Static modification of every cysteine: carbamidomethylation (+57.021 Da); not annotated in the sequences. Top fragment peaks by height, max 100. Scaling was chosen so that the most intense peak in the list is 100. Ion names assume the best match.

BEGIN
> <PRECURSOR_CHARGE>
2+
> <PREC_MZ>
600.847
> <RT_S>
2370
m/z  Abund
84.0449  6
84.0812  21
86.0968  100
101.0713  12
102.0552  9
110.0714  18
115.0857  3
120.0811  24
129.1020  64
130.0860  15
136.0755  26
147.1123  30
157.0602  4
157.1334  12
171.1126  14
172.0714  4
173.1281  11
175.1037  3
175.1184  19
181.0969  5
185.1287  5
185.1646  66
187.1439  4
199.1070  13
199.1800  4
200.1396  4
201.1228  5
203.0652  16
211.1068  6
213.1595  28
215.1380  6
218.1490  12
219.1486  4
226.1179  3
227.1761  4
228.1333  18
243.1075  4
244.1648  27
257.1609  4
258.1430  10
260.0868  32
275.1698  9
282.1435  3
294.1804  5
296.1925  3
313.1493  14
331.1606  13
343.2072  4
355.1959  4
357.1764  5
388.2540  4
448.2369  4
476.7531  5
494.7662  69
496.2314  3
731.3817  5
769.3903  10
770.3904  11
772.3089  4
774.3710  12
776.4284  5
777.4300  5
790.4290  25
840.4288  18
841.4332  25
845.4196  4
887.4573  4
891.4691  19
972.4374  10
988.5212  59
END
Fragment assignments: y1 at 147.1123, y2 at 218.1490, y4 at 448.2369, y7 at 790.4290, y8 at 891.4691, y9 at 988.5212, y9^2 at 494.7662, b2 at 213.1595, y1-H2O at 129.1020, y1-NH3 at 130.0860, y2-H2O at 200.1396, y2-NH3 at 201.1228, a2 at 185.1646, PT-CO internal at 171.1126, PT-H2O internal at 181.0969, LT-CO internal at 187.1439, PT internal at 199.1070, LT internal at 215.1380, TTQ-H2O internal at 313.1493, TTQ internal at 331.1606, imm(E-H2O) at 84.0449, imm(K-NH3) at 84.0812, imm(L/I) at 86.0968, imm(Q) at 101.0713, imm(E) at 102.0552
Candidate: LVPTTQLTEAK [near certain]
Mods: none | Theoretical neutral mass: 1199.6762 Da | Explained intensity: 60% | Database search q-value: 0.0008

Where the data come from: The material is from Nasonia vitripennis. The peptides result from digestion with trypsin. These spectra were measured on Q Exactive HF.